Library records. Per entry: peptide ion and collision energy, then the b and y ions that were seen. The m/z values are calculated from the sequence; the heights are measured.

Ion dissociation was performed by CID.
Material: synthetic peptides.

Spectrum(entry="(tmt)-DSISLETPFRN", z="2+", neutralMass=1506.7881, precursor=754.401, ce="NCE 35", ms2=[(874.4719,999,"b6"),(688.3746,881,"b10++"),(634.3307,808,"y5"),(975.5196,500,"b7"),(345.1971,382,"b1"),(963.4894,367,"y8"),(545.3132,323,"b3"),(1163.6055,279,"y10"),(632.3453,235,"b4"),(432.2292,220,"b2"),(533.2831,176,"y4"),(876.4574,147,"y7"),(1076.5735,132,"y9"),(1219.6407,132,"b9"),(763.3734,103,"y6"),(438.7323,44,"y7++"),(482.2484,44,"y8++"),(538.7904,44,"y9++"),(582.3064,44,"y10++"),(289.1619,29,"y2"),(317.6690,29,"y5++"),(436.2303,29,"y3"),(382.1903,15,"y6++"),(1072.5724,15,"b8")])

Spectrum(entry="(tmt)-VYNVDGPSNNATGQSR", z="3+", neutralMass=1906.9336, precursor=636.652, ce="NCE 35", ms2=[(619.3158,999,"y6"),(606.3448,740,"b3"),(544.7576,666,"y11++"),(602.2711,555,"y12++"),(877.4617,555,"b6"),(516.2469,518,"y10++"),(548.2787,481,"y5"),(820.4402,481,"b5"),(492.3019,314,"b2"),(447.2310,278,"y4"),(705.4133,278,"b4"),(1203.5349,278,"y12"),(847.4017,240,"y8"),(733.3588,222,"y7"),(262.1510,148,"y2"),(1031.4865,148,"y10"),(1088.5079,130,"y11"),(708.8267,74,"y14++"),(390.2096,55,"y3"),(651.8053,55,"y13++"),(790.3584,55,"y15++"),(274.6430,37,"y5++"),(310.1616,37,"y6++"),(329.2386,37,"b1"),(367.1830,37,"y7++"),(424.2045,37,"y8++"),(934.4337,19,"y9")])

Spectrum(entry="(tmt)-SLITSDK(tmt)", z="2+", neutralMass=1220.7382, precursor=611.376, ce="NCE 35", ms2=[(376.2757,999,"y1"),(846.4770,943,"b6"),(679.3824,611,"y4"),(543.3704,444,"b3"),(430.2863,389,"b2"),(578.3347,278,"y3"),(792.4664,278,"y5"),(317.2022,166,"b1"),(644.4180,166,"b4"),(905.5505,166,"y6"),(491.3027,111,"y2")])

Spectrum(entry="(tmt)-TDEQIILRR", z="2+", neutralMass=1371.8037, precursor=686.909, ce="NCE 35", ms2=[(1198.6993,999,"b8"),(446.2448,989,"b2"),(927.5734,649,"y7"),(599.8533,619,"b8++"),(575.2874,290,"b3"),(798.5308,230,"y6"),(464.2903,190,"y7++"),(1042.6003,180,"y8"),(929.5141,170,"b6"),(670.4722,160,"y5"),(816.4301,130,"b5"),(703.3460,80,"b4"),(331.2201,60,"y2"),(521.8027,60,"y8++"),(557.3882,50,"y4"),(444.3041,30,"y3"),(399.7690,20,"y6++")])

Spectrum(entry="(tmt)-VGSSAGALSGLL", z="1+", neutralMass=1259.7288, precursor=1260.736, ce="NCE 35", ms2=[(759.4199,999,"b7"),(872.5039,746,"b8"),(688.3827,546,"b6"),(1016.5574,506,"b10"),(959.5359,480,"b9"),(1129.6415,466,"b11"),(631.3613,306,"b5"),(560.3242,240,"b4"),(932.5048,213,"y11"),(473.2921,160,"b3"),(386.2601,67,"b2"),(701.4192,27,"y8"),(788.4512,27,"y9"),(875.4833,27,"y10"),(502.3235,13,"y5"),(630.3821,13,"y7")])

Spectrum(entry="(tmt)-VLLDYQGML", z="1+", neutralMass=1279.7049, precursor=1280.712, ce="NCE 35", ms2=[(670.4337,999,"b4"),(1149.6176,859,"b8"),(961.5556,629,"b6"),(1018.5771,579,"b7"),(833.4970,330,"b5"),(555.4067,160,"b3"),(442.3227,140,"b2"),(952.4808,20,"y8")])

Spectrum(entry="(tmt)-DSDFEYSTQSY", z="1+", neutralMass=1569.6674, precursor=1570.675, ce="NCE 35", ms2=[(1302.5687,999,"b9"),(823.3671,949,"b5"),(986.4305,909,"b6"),(1389.6008,669,"b10"),(547.2561,579,"b3"),(1073.4625,539,"b7"),(1174.5101,320,"b8"),(694.3245,250,"b4"),(1226.4847,20,"y10"),(1024.4258,10,"y8"),(1139.4528,10,"y9")])

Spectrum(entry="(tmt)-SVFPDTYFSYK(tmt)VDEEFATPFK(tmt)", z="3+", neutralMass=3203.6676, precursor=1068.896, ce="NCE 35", ms2=[(1004.5270,999,"b13++"),(1321.6752,629,"y18++"),(620.3969,490,"y3"),(1293.1462,480,"b18++"),(1242.6224,400,"b17++"),(1197.6353,310,"y8"),(775.4188,300,"b5"),(1215.6353,270,"y16++"),(947.0135,250,"b12++"),(1133.5696,250,"b15++"),(563.3391,210,"b3"),(1207.1039,210,"b16++"),(376.2757,180,"y1"),(721.4446,180,"y4"),(1395.2094,170,"y19++"),(1312.6622,160,"y9"),(939.5501,140,"y6"),(416.2707,130,"b2"),(897.4794,130,"b11++"),(792.4817,110,"y5"),(1165.1115,100,"y15++"),(884.9979,90,"y11++"),(1039.5298,90,"b7"),(876.4664,80,"b6"),(1010.0456,80,"y13++"),(1415.2068,80,"b20++"),(966.5296,70,"y12++"),(1411.7307,70,"y10"),(1436.6936,60,"b10"),(1444.7435,60,"y20++"),(1083.5798,50,"y14++"),(1186.5981,50,"b8"),(1273.6302,50,"b9"),(317.2022,40,"b1"),(523.3442,40,"y2"),(660.3918,30,"b4"),(1768.9885,20,"y11"),(1793.9514,20,"b11"),(706.3690,10,"y10++"),(1341.6726,10,"b19++")])

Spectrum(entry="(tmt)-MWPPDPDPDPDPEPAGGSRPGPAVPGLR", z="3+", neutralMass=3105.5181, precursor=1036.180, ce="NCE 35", ms2=[(807.9391,999,"y17++"),(913.9790,599,"y19++"),(1020.0189,430,"y21++"),(856.4225,290,"b5"),(1126.0587,250,"y23++"),(1068.5022,220,"b7"),(1280.5819,220,"b9"),(1492.6616,110,"b11"),(694.8915,70,"y15++"),(547.2900,50,"b2"),(361.2107,20,"b1"),(971.4925,20,"y20++"),(1333.1313,20,"b24++"),(1466.7104,20,"b27++"),(863.5098,10,"y9"),(1183.5721,10,"y24++")])

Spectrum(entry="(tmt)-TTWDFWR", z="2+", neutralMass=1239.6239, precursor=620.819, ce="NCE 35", ms2=[(733.3718,999,"b4"),(508.2667,859,"y3"),(880.4402,220,"b5"),(910.4206,80,"y6"),(1066.5195,80,"b6"),(331.2179,30,"b1"),(432.2656,30,"b2"),(809.3729,30,"y5"),(361.1983,20,"y2"),(175.1190,10,"y1")])